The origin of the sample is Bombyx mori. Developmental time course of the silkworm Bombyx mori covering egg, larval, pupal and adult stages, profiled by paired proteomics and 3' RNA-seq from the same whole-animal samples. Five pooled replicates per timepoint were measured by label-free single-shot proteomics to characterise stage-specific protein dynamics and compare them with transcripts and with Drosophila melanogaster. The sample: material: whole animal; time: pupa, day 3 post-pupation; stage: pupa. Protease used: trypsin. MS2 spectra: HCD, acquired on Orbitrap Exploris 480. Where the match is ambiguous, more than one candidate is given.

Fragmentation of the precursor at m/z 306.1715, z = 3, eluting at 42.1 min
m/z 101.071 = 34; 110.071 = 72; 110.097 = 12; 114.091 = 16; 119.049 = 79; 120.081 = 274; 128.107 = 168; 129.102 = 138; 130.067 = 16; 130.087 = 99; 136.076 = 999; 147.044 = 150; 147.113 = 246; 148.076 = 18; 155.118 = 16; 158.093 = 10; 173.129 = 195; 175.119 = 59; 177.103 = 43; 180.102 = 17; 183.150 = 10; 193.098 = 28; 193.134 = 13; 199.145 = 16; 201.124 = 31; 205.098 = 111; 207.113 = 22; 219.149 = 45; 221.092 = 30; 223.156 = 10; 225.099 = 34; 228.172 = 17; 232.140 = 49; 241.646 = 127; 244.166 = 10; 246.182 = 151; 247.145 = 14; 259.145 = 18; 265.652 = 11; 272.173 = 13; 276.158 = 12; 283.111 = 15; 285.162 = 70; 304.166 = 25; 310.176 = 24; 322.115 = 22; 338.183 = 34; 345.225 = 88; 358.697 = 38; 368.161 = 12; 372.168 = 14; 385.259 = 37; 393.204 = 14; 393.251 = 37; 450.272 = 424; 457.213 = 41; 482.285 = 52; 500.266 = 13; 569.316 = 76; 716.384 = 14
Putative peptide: TVFSHIGR
Chance of being right: 99%
Modifications: none
Molecular formula: C41H65N13O11
Theoretical neutral mass: 915.4926 Da
Precursor neutral mass: 915.493 Da
Assigned peaks:
imm F 120.081
a2 173.129
y4^2+ 241.646
y3 345.225
y5 569.316
imm H 110.071
y5^2+ 285.162
y1 175.119
y4 482.285
y2 232.140
y6^2+ 358.697
internal SHI 338.183
b2 201.124
internal FSH 372.168
y6 716.384
y5-H2O^2+ 276.158
y1-NH3 158.093